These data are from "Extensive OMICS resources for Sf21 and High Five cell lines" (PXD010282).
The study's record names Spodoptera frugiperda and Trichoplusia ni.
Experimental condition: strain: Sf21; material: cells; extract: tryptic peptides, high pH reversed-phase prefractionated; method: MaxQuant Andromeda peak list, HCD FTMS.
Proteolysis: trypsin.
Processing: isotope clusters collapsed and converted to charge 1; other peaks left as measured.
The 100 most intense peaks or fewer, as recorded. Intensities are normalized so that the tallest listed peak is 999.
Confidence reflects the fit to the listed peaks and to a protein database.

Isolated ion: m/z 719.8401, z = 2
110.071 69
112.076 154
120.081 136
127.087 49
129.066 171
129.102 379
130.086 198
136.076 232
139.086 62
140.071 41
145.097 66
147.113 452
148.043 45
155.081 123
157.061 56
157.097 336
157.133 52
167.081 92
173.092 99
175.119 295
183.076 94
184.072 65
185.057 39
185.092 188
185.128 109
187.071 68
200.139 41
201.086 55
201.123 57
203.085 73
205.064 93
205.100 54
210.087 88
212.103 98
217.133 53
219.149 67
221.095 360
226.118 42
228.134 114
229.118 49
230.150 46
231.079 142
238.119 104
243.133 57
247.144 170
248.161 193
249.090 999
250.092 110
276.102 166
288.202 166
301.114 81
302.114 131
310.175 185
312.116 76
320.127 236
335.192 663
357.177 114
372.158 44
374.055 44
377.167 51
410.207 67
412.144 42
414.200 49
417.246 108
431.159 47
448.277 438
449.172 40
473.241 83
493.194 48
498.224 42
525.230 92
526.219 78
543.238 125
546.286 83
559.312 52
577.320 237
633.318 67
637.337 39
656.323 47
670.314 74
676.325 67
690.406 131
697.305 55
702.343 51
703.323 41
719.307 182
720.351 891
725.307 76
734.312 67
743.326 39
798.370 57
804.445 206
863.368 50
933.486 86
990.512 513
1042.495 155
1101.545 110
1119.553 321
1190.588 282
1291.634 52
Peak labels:
147.11 y1 +K
248.16 y2 +T
335.19 y3 +S
448.28 y4 +I
577.32 y5 +E
690.41 y6 +L
804.45 y7 +N
933.49 y8 +E
990.51 y9 +G
1119.55 y10 +E
1190.59 y11 +A
1291.63 y12 +T
249.09 b2 +M[Oxidation]T
320.13 b3 +A
449.17 b4 +E
129.10 y1-H2O
130.09 y1-NH3
230.15 y2-H2O
559.31 y5-H2O
1101.55 y10-H2O
185.09 b2-CH4SO
231.08 b2-H2O
302.11 b3-H2O
431.16 b4-H2O
221.10 a2
145.10 internal-TA-CO
155.08 internal-TA-H2O
173.09 internal-TA
183.08 internal-AE-H2O
187.07 internal-EG
200.14 internal-NL-CO
201.09 internal-AE
201.12 internal-IS
228.13 internal-NL
243.13 internal-LE
301.11 internal-GEN
357.18 internal-ENL
414.20 internal-GENL
250.09 b2 M+1
Candidate: M[Oxidation]TAEGENLEISTK (confidence 99%)
Mods: oxidation on M1 | Calculated mass: 1437.6657 Da | Explained intensity: 55% | Cleavages seen: 12 of 12 | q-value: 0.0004 | From protein: SFRICE_000344 (LOC118277855, A0A2H1WPP5) | Position in protein: 390-402 | Order not shown by the fragments: none